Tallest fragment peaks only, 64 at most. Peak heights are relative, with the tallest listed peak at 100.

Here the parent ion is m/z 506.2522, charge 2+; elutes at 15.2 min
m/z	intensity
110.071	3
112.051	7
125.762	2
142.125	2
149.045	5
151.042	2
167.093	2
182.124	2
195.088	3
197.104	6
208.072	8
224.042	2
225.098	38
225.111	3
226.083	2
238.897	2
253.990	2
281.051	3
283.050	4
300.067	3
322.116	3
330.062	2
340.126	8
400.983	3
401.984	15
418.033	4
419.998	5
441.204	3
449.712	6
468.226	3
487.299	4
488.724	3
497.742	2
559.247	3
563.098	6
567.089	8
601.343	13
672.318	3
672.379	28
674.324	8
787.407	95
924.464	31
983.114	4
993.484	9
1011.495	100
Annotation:
110.071  imm. H
197.104  a2
225.098  b2
322.116  b3-H2O
340.126  b3
487.299  y4
497.742  p-NH3^2+
601.343  y5
672.379  y6
787.407  y7
924.464  y8
1011.495  p
Potential peptides: {"SHDANAQRL": "near certain"}
Modifications: none | Chemical formula: C40H66N16O15 | Theoretical neutral mass: 1010.4894 Da | Matched intensity: 71% | Backbone bonds with an ion: 5 of 8 | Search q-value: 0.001 | Residues whose order the peaks leave open: A6-L9

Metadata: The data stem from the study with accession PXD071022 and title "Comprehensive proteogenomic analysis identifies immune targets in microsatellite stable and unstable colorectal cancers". The sample comes from Homo sapiens. Sample details: material: primary tumor tissue (colon); clinical group: colorectal adenocarcinoma; extract: HLA class I peptides (W6/32 immunoprecipitation). Enzyme: none (no digestion step). Instrument used: Orbitrap Ascend.